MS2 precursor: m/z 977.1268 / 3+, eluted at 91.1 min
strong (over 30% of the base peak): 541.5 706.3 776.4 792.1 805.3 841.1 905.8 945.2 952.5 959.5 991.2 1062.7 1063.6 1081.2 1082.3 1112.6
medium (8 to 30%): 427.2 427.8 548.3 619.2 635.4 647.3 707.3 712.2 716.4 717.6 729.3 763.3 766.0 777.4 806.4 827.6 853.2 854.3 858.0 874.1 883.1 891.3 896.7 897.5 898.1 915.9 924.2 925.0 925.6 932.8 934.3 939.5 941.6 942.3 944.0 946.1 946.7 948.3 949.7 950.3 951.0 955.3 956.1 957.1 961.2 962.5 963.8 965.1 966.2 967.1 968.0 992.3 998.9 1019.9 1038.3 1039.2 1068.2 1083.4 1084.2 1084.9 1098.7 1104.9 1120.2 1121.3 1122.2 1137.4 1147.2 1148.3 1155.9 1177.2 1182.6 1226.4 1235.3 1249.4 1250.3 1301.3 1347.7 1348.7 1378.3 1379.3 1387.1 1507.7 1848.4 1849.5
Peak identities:
619.2	y6
706.3	y7 +S
805.3	y8 +V
934.3	y9 +E
991.2	y10 +G
1120.2	y11 +E
1249.4	y12 +E
1378.3	y13 +E
1848.4	y17
716.4	b4
853.2	b5 +H
427.2	b5(2+)
966.2	b6 +L
1081.2	b7 +D
541.5	b7(2+)
647.3	b9(2+) +PD
776.4	b11(2+) +EE
841.1	b12(2+) +E
905.8	b13(2+) +E
1062.7	b16(2+) +EGE
1112.6	b17(2+) +V
1155.9	b18(2+) +S
948.3	b6-H2O
707.3	y7 iso1
717.6	b4 iso1
806.4	y8 iso1
967.1	b6 iso1
992.3	y10 iso1
1082.3	b7 iso1
1121.3	y11 iso1
1250.3	y12 iso1
1379.3	y13 iso1
1849.5	y17 iso1
Putative IDs:
1) (tmt)-LLMEHLDPDEEEEEGEVSASTNAR [99%]
Modifications: a TMT 6/10/11-plex tag on the N-terminus
Calculated monoisotopic mass: 2928.3498 Da
Error: +3.0 ppm
Intensity explained: 49%
Cleavages seen: 13 of 23
Source protein: Nipped-B-like protein (NIPBL, Q6KC79)
Residues whose order the peaks leave open: L1-E4, P8-D9, A19-R24

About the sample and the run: Source species: Homo sapiens. Experimental condition: run type: fraction series; material: hiPSC-derived pancreatic endocrine cells and adult pancreatic islets (mixed in TMT pool); extract: basic pH reversed-phase peptide fraction. Digestion protease: trypsin. Fragmentation by CID; spectra measured on Orbitrap Fusion. Fragment tolerance: 0.5 m/z.